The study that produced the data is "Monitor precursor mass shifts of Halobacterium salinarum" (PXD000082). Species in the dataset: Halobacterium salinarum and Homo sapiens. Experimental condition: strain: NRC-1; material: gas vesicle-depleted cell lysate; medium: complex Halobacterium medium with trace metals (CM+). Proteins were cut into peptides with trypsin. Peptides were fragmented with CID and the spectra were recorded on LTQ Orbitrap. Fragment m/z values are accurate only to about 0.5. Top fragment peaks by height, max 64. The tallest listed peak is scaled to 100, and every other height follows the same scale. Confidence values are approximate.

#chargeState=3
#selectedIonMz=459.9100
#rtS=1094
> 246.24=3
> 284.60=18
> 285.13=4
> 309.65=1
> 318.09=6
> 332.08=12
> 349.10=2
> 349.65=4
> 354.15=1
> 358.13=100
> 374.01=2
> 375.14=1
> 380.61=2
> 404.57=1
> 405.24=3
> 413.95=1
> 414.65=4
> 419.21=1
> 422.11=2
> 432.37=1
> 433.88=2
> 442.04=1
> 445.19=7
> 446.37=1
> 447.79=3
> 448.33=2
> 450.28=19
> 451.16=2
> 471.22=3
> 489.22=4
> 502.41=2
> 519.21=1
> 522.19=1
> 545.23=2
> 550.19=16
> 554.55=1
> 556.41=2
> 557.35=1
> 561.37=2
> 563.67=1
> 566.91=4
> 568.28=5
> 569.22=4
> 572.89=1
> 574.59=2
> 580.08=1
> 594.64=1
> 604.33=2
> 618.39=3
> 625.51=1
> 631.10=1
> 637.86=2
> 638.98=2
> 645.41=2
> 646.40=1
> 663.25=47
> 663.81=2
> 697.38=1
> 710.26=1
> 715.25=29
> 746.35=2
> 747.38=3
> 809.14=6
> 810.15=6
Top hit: AHLEVLPENEAR
Confidence: confident, 99%
Alternative assignments: none close
Theoretical neutral mass: 1376.7048 Da | Error: +2.4 ppm | Share of listed intensity explained: 62% | Bonds covered: 5 of 11 | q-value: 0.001 | Neutral mass: 1376.708 Da | Stretches of unproven order: A1-V5, N9-E10, A11-R12
Peak labels: y2 246.24; b6++ 332.08; y6++ 358.13; y7++ 414.65; b8++ 445.19; y4-H2O 471.22; y4 489.22; b5 550.19; b10++ 566.91; y5 618.39; b6 663.25; y6 715.25